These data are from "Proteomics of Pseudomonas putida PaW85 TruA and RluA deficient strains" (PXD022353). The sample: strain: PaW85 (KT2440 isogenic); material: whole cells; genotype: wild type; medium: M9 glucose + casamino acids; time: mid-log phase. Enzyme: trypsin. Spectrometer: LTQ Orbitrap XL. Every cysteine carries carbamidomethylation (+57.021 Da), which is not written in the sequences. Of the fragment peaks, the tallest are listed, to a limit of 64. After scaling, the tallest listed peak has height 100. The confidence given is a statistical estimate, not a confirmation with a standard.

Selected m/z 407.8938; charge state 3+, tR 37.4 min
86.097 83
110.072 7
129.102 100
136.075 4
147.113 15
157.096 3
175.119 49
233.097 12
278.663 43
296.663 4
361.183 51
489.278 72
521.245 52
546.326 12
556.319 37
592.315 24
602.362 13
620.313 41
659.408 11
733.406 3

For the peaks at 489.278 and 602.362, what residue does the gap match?
Observed 113.084, residue mass 113.084, matched to leucine or isoleucine (L/I).

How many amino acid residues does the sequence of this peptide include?
It contains 10 residues.

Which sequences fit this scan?
#1 YRSNVLKADR (confidence 0.99)

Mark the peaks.
y1: 175.119
y3: 361.183
y4: 489.278
y5: 602.362
b4: 521.245
b5: 620.313
b6: 733.406
L/I immonium: 86.097
Y immonium: 136.075

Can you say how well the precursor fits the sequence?
Compared with the calculated m/z (407.8948), the error amounts to -2.5 ppm.